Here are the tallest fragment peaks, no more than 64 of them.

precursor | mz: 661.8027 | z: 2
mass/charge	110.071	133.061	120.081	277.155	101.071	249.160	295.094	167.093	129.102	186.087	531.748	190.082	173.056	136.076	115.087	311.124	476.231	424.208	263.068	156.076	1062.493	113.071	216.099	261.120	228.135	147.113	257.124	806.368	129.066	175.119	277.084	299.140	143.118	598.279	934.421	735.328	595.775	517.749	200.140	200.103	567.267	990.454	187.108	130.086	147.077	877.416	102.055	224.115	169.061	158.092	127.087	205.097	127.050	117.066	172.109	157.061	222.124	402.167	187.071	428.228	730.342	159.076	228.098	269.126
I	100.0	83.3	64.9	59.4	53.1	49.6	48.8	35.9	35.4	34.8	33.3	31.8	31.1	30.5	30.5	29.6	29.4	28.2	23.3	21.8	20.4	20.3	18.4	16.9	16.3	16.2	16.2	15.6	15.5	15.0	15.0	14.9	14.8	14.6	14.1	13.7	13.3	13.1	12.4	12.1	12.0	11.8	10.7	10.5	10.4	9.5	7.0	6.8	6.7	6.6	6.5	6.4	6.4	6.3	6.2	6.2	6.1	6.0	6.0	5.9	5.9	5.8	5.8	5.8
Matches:
  FGQGAHHAAGQAGN - 99%
Monoisotopic mass: 1321.5912 Da; Explained intensity: 43%; Bonds covered: 10 of 13; Protein: Suprabasin (SBSN, Q6UWP8); Taxon: Homo sapiens; Measured neutral mass: 1321.591 Da
Fragment assignments:
m/z 133.061: y(1)
m/z 190.082: y(2)
m/z 261.120: y(3)
m/z 990.454: y(11)
m/z 205.097: b(2)
m/z 598.279: b(6)
m/z 735.328: b(7)
m/z 806.368: b(8)
m/z 877.416: b(9)
m/z 934.421: b(10)
m/z 1062.493: b(11)
m/z 531.748: b(11)++
m/z 567.267: b(12)++
m/z 595.775: b(13)++
m/z 173.056: y(2)-NH3
m/z 200.103: internal-AAG
m/z 257.124: internal-QGA
m/z 101.071: Q immonium
m/z 110.071: H immonium
m/z 120.081: F immonium

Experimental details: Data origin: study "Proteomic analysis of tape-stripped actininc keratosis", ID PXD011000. Material from Homo sapiens was analysed. Experimental condition: material: skin stratum corneum (tape strip); clinical group: actinic keratosis lesion. The sample was digested using trypsin. These are HCD spectra acquired on Q Exactive.